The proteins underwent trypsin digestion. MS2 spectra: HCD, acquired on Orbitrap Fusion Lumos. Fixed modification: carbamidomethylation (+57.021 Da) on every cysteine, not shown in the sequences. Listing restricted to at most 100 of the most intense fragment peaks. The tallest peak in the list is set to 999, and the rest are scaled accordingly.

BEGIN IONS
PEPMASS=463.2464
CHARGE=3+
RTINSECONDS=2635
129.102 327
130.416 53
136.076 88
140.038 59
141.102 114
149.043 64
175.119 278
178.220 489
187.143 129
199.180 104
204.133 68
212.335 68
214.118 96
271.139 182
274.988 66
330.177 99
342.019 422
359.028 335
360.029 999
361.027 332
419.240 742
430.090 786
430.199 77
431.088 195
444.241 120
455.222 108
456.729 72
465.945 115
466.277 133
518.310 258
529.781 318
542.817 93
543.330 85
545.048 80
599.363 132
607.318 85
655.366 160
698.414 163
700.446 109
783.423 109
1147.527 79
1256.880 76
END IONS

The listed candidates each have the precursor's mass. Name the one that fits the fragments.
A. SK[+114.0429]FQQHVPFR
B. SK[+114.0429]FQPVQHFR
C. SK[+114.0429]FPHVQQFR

A - SK[+114.0429]FQQHVPFR. How many b and y ions does each candidate match? 8 for A, 5 for B and 4 for C.

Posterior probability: 99%
Ion assignments:
175.119  y1
419.240  y3
518.310  y4
655.366  y5
783.423  y6
529.781  y8²⁺
330.177  b2
607.318  b9²⁺